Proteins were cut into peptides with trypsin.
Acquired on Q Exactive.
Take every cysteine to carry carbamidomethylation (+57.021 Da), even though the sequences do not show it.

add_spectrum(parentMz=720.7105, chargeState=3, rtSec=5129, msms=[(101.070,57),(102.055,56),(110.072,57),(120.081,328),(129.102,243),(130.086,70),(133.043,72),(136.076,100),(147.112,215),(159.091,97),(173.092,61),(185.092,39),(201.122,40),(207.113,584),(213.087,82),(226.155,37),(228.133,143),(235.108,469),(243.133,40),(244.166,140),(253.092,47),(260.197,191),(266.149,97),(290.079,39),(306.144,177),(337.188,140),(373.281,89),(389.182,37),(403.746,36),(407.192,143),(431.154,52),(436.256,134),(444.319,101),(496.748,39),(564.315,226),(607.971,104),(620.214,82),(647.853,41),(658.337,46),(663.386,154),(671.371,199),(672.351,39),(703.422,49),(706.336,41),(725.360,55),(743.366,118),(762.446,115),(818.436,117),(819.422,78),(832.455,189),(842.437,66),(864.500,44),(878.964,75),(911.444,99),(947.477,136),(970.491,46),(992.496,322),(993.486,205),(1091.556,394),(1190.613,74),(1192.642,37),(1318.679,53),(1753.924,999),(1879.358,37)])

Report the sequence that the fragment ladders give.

The uncharged mass of the precursor at m/z 720.7105 (3+) is 2159.110 Da.

Reading from the C-terminal end, the y series starts at water plus a proton (19.018):
y1 147.112: +128.094 = K
y2 260.197: +113.085 = L/I
y3 373.281: +113.084 = L/I
y4 444.319: +71.038 = A
y6 703.422: +259.103 = a gap that may be C(+57.02) + V, or M + Q (this step gives no order)
y7 832.455: +129.033 = E
y8 992.496: +160.041 = C(+57.02)
y9 1091.556: +99.060 = V
y10 1190.613: +99.057 = V
y11 1318.679: +128.066 = Q
y 1753.924: +435.245 = a gap that this step does not resolve
Whole peptide (MH+) minus the last y ion: 406.19 = a gap that this step does not resolve

b ladder as read from the N-terminus, with a proton (1.007) as the base:
b2 235.108: +234.101 = a gap that may be A + Y, or F + S, or H + P (this step gives no order)
b3 306.144: +71.036 = A
b4 407.192: +101.048 = T
b 743.366: +336.174 = a gap that this step does not resolve
b 842.437: +99.071 = V
b 970.491: +128.054 = Q

These singly charged ions give only part of the sequence: [234.101]AT[336.174]VQVVCE[259.103]ALLK. Each L may be isoleucine.

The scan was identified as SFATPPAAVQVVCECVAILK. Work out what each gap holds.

Gap 234.101 -> SF (234.100)
Gap 336.174 -> PPAA (336.180)
Gap 259.103 -> C[+57.0215]V (259.099)
The peptide's calculated mass is 2159.112 Da.

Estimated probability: 99%
Peak annotations:
101.070 Imm-Q
102.055 Imm-E
120.081 Imm-F
129.102 y(1)-H2O
130.086 y(1)-NH3
133.043 Imm-C(cam)
147.112 y(1)
173.092 internal-AT
207.113 a(2)
228.133 internal-VQ
235.108 b(2)
260.197 y(2)
266.149 internal-PPA
290.079 internal-CE
306.144 b(3)
337.188 internal-PPAA
373.281 y(3)
389.182 b(4)-H2O
407.192 b(4)
436.256 internal-PPAAV
444.319 y(4)
496.748 y(8)^2
564.315 internal-PPAAVQ
703.422 y(6)
725.360 b(8)-H2O
743.366 b(8)
832.455 y(7)
842.437 b(9)
970.491 b(10)
992.496 y(8)
1091.556 y(9)
1190.613 y(10)
1318.679 y(11)
1753.924 y(16)